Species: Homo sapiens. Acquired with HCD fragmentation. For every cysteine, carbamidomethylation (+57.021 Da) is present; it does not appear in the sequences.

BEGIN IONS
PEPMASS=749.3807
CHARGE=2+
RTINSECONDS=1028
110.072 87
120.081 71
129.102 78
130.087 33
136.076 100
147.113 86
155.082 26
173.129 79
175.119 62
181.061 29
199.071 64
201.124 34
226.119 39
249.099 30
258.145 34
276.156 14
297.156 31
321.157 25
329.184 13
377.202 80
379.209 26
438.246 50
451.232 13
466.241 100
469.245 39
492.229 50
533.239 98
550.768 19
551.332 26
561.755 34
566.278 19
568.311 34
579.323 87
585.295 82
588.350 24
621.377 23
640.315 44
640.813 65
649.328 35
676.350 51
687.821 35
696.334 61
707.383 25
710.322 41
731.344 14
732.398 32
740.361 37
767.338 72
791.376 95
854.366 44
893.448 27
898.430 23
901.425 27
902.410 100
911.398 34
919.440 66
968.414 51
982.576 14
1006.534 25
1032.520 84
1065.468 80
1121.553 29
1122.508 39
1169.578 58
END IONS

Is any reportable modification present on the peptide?
Yes, namely deamidation on N7.

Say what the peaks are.
147.113: y1
276.156: y2
377.202: y3
492.229: y4
676.350: y6
791.376: y7
919.440: y8
1032.520: y9
1169.578: y10
585.295: y10^2
649.328: y11^2
201.124: b2
329.184: b3
466.241: b4
579.323: b5
707.383: b6
893.448: b8
1006.534: b9
1121.553: b10
129.102: y1-H2O
130.087: y1-NH3
258.145: y2-H2O
901.425: y8-H2O
902.410: y8-NH3
640.315: y11-H2O^2
640.813: y11-NH3^2
173.129: a2
438.246: a4
551.332: a5
379.209: int(IQH)
110.072: imm H

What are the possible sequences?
{"SIQHIQN[Deamidated]AIDTEK": 0.99}

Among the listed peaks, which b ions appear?
b2, b3, b4, b5, b6, b8, b9 and b10.

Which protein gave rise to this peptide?
ATP synthase peripheral stalk subunit b, mitochondrial (ATP5PB, P24539), residues 142 to 154.

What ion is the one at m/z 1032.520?
The peak at m/z 1032.520 is the ion y9, which here means the last 9 residues (IQNAIDTEK), charge 1+.